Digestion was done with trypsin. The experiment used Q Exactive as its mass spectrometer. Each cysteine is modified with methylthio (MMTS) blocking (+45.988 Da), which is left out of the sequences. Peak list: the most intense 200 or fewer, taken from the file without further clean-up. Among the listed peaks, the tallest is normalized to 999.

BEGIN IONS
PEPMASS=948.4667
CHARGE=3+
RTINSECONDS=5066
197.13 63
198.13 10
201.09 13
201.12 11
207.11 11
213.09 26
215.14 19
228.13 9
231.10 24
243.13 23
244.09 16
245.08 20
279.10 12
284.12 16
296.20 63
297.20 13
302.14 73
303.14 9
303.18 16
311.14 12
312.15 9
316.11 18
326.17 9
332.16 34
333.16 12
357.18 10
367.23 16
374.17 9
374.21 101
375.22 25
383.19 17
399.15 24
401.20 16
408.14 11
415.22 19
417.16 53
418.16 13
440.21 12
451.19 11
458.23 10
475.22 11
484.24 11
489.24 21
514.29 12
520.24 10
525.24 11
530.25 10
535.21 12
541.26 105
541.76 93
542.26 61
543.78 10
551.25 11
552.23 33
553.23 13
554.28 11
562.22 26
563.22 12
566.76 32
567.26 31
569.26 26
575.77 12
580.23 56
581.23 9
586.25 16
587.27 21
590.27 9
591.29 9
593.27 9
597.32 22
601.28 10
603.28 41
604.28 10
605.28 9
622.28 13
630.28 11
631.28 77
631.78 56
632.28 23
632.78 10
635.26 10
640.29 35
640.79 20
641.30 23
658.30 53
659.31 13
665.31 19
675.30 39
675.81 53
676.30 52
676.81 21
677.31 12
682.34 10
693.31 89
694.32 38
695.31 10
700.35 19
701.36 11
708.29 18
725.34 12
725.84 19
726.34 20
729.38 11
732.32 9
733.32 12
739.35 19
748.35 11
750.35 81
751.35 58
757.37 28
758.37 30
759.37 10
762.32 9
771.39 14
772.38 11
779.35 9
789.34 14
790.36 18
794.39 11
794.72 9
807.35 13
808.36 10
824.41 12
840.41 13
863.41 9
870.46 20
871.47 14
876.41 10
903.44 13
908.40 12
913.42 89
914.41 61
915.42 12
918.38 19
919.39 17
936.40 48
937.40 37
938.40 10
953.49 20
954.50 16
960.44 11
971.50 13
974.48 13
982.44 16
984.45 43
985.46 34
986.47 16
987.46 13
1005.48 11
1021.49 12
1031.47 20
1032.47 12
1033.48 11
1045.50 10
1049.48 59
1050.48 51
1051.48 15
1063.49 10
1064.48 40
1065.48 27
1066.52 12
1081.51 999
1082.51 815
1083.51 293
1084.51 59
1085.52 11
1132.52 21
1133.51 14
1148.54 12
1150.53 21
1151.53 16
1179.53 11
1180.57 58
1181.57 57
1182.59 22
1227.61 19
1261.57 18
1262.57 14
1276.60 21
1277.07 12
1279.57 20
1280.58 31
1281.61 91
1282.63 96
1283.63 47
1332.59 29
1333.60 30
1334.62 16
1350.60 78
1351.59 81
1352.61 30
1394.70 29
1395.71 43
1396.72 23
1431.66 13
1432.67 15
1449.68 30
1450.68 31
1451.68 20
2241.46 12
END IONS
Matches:
1. TAEDYLGGEITEAVITVPAYFNDAQR, very high
Chemical formula: C126H191N31O44; Monoisotopic mass: 2842.3661 Da; Precursor mass error: +4.3 ppm; Intensity explained: 74%; Bonds covered: 21 of 25; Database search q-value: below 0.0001; Order taken from the database: T1-E3, Q25-R26
Fragment matches: int VP at 197.13 | int VP 13C at 198.13 | int AE at 201.09 | int TV at 201.12 | int TE-H2O at 213.09 | int IT at 215.14 | int LGG at 228.13 | int TE at 231.10 | int EI at 243.13 | int GGE at 244.09 | int ED at 245.08 | int DY at 279.10 | b(3)-H2O at 284.12 | b(3) at 302.14 | b(3) 13C at 303.14 | y(2) at 303.18 | int YF at 311.14 | int AED at 316.11 | int PAY at 332.16 | int PAY 13C at 333.16 | int LGGE at 357.18 | y(3) at 374.21 | y(3) 13C at 375.22 | b(4)-H2O at 399.15 | int GEIT at 401.20 | int EDY at 408.14 | int ITEA at 415.22 | b(4) at 417.16 | b(4) 13C at 418.16 | y(4) at 489.24 | y(9)^2 at 541.26 | y(9)^2 13C at 541.76 | y(9)^2 13C2 at 542.26 | a(5) at 552.23 | a(5) 13C at 553.23 | b(5)-H2O at 562.22 | b(5)-H2O 13C at 563.22 | b(5) at 580.23 | b(5) 13C at 581.23 | y(5)-NH3 at 586.25 | y(5) at 603.28 | y(5) 13C at 604.28 | a(6) at 665.31 | b(6)-H2O at 675.30 | b(6) at 693.31 | b(6) 13C at 694.32 | b(7)-H2O at 732.32 | y(6)-NH3 at 733.32 | y(6) at 750.35 | y(6) 13C at 751.35 | b(8)-H2O at 789.34 | b(8) at 807.35 | a(9) at 908.40 | y(7) at 913.42 | b(9)-H2O at 918.38 | b(9)-H2O 13C at 919.39 | b(9) at 936.40 | b(9) 13C at 937.40 | b(9) 13C2 at 938.40 | y(8) at 984.45 | y(8) 13C at 985.46 | a(10) at 1021.49 | b(10)-H2O at 1031.47 | b(10)-H2O 13C at 1032.47 | b(10) at 1049.48 | b(10) 13C at 1050.48 | b(10) 13C2 at 1051.48 | y(9)-H2O at 1063.49 | y(9)-NH3 at 1064.48 | y(9)-NH3 13C at 1065.48 | y(9) at 1081.51 | y(9) 13C at 1082.51 | y(9) 13C2 at 1083.51 | y(9) 13C3 at 1084.51 | b(11)-H2O at 1132.52 | b(11)-H2O 13C at 1133.51 | b(11) at 1150.53 | b(11) 13C at 1151.53 | y(10) at 1180.57 | y(10) 13C at 1181.57 | b(12)-H2O at 1261.57 | b(12)-H2O 13C at 1262.57 | b(12) at 1279.57 | b(12) 13C at 1280.58 | y(11) at 1281.61 | y(11) 13C at 1282.63 | y(11) 13C2 at 1283.63 | b(13)-H2O at 1332.59 | b(13)-H2O 13C at 1333.60 | b(13) at 1350.60 | y(12) at 1394.70 | y(12) 13C at 1395.71 | y(12) 13C2 at 1396.72 | b(14)-H2O at 1431.66 | b(14)-H2O 13C at 1432.67 | b(14) at 1449.68 | b(14) 13C at 1450.68 | b(14) 13C2 at 1451.68